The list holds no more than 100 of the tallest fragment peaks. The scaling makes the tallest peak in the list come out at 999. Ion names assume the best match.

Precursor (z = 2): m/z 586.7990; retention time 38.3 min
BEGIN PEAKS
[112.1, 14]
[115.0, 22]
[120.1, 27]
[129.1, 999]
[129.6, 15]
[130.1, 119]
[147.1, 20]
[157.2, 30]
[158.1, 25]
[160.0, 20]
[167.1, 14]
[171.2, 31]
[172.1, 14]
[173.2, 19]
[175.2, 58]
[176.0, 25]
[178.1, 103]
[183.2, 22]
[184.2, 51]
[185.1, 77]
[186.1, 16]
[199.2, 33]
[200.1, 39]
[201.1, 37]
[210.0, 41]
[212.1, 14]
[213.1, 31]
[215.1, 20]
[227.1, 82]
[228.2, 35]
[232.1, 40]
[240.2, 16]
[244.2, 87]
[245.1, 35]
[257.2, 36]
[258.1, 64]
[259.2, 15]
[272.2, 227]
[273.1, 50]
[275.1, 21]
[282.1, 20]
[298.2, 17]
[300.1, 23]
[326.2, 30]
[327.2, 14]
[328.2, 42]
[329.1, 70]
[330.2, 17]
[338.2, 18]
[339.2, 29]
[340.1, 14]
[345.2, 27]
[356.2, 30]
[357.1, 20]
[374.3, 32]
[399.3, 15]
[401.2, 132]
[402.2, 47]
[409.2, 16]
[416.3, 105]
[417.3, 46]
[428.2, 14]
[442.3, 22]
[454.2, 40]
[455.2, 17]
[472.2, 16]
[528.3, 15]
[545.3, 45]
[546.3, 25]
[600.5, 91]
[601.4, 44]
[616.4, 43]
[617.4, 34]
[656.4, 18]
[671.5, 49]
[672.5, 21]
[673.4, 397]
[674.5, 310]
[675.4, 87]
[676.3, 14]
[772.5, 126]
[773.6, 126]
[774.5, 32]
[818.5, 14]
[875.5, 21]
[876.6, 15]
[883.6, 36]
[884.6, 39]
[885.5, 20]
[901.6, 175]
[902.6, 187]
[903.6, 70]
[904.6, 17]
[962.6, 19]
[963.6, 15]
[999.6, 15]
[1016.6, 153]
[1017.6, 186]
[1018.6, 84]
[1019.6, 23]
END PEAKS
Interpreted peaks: y1 +R = 175.2, y2 +G = 232.1, y3 +L = 345.2, y4 +A = 416.3, y5 +E = 545.3, y6 +A = 616.4, y7 +G = 673.4, y8 +V = 772.5, y9 +E = 901.6, y10 +D = 1016.6, b2 +[+57.0215]-VD = 272.2, b3 +E = 401.2, y9-H2O = 883.6, y9-NH3 = 884.6, a1 = 129.1, a2 = 244.2, a6 = 600.5, b3 isotope = 402.2, y9-NH3 isotope = 885.5
Assignment: [+57.0215]-VDEVGAEALGR
P(correct): 85%
Competing matches: none close
Formula: C48H81N15O19 | Calculated mass: 1171.5833 Da | Precursor error: +0.1 ppm | Backbone bonds with an ion: 10 of 10

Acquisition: For digestion, trypsin was used. Which fragmentation method? HCD. Fragment tolerance: 0.5 m/z.